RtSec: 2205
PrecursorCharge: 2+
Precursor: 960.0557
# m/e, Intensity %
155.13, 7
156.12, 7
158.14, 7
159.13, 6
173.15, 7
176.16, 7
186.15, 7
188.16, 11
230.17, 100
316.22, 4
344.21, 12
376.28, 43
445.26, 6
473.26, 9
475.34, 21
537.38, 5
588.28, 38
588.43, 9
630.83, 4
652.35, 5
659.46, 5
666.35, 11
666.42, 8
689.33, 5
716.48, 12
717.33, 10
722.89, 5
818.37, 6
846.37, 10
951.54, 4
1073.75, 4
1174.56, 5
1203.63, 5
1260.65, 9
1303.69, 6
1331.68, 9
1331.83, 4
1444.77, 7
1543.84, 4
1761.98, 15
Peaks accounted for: 376.28 y1, 475.34 y2, 588.43 y3, 659.46 y4, 716.48 y5, 1073.75 y6, 537.38 y6^2, 1331.83 y8, 666.42 y8^2, 344.21 b1, 473.26 b2, 588.28 b3, 717.33 b4, 846.37 b5, 1203.63 b6, 1260.65 b7, 630.83 b7^2, 1331.68 b8, 666.35 b8^2, 1444.77 b9, 722.89 b9^2, 1543.84 b10, 316.22 a1, 445.26 a2, 689.33 a4, 818.37 a5, 1303.69 a8, 951.54 parent-NH3^2, 230.17 cleaved tag
Proposed peptides:
  [TMT6plex]-NEDEEK[TMT6plex]GAIVK[TMT6plex] | 0.99
Calculated monoisotopic mass: 1918.0980 Da | Error: -0.6 ppm | Bonds covered: 10 of 10 | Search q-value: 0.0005

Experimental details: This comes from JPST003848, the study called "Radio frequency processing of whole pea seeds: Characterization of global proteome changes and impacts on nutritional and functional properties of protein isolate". This one is from Lathyrus oleraceus subsp. oleraceus. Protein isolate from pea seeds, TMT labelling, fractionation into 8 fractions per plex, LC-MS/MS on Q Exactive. The sample: material: seed protein isolate. The peptides result from digestion with trypsin. For these measurements the instrument was Q Exactive and fragmentation was done by HCD.